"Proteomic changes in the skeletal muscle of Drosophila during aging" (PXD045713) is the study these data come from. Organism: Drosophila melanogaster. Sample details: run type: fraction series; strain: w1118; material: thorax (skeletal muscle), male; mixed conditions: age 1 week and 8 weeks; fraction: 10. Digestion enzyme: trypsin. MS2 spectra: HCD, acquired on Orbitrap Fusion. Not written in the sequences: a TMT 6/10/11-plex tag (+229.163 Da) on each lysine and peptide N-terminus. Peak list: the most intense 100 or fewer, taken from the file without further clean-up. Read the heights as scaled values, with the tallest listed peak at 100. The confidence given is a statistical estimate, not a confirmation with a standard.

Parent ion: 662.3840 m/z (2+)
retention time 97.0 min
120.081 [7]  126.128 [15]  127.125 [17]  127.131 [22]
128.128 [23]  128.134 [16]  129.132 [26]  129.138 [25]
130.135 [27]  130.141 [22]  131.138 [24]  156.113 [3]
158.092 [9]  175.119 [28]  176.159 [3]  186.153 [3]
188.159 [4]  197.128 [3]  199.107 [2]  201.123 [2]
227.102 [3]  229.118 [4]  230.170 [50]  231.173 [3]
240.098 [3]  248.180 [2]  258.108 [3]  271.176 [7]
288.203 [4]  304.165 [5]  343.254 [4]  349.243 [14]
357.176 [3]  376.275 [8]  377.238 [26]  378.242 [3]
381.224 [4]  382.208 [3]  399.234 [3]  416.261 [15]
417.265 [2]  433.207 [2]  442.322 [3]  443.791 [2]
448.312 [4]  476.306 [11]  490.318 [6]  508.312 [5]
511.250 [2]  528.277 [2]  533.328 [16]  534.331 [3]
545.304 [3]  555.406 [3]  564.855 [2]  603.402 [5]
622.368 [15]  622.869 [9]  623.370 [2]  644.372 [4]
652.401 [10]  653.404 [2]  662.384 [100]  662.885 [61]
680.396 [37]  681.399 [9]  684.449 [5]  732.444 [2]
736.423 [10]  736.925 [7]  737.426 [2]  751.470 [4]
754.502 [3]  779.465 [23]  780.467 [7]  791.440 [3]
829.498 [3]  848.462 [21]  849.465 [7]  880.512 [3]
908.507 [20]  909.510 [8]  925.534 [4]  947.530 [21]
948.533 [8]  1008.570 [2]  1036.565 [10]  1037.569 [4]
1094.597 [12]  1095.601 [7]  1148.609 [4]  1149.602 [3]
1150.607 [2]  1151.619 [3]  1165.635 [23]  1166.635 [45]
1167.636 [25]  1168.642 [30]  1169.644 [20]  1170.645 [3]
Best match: FVGFVEQLR
Est. probability: 99%
Mods: only the fixed ones | Error: -1.1 ppm | Bond coverage: 8 of 8 | Source protein: Huntingtin homolog (htt, Q9U999) | Organism: Drosophila melanogaster
Interpreted peaks: 120.08 (Imm-F), 126.13 (reporter), 127.13 (reporter), 127.13 (reporter), 128.13 (reporter), 128.13 (reporter), 129.13 (reporter), 129.14 (reporter), 130.14 (reporter), 130.14 (reporter), 131.14 (reporter), 158.09 (y1-NH3), 175.12 (y1), 201.12 (int. VE-CO), 229.12 (int. VE), 230.17 (cleaved tag), 231.17 (cleaved tag 13C), 240.10 (int. EQ-H2O), 258.11 (int. EQ), 271.18 (y2-NH3), 288.20 (y2), 304.17 (int. VGF), 349.24 (a1), 357.18 (int. VEQ), 377.24 (b1), 378.24 (b1 13C), 399.23 (y3-NH3), 416.26 (y3), 417.27 (y3 13C), 433.21 (int. GFVE), 448.31 (a2), 476.31 (b2), 528.28 (y4-NH3), 533.33 (b3), 534.33 (b3 13C), 545.30 (y4), 644.37 (y5), 652.40 (a4), 653.40 (a4 13C), 662.38 (precursor(2+)), 662.89 (precursor(2+) 13C), 680.40 (b4), 681.40 (b4 13C), 751.47 (a5), 779.47 (b5), 780.47 (b5 13C), 791.44 (y6), 848.46 (y7), 849.47 (y7 13C), 880.51 (a6), 908.51 (b6), 909.51 (b6 13C), 947.53 (y8), 948.53 (y8 13C), 1008.57 (a7), 1036.57 (b7), 1037.57 (b7 13C)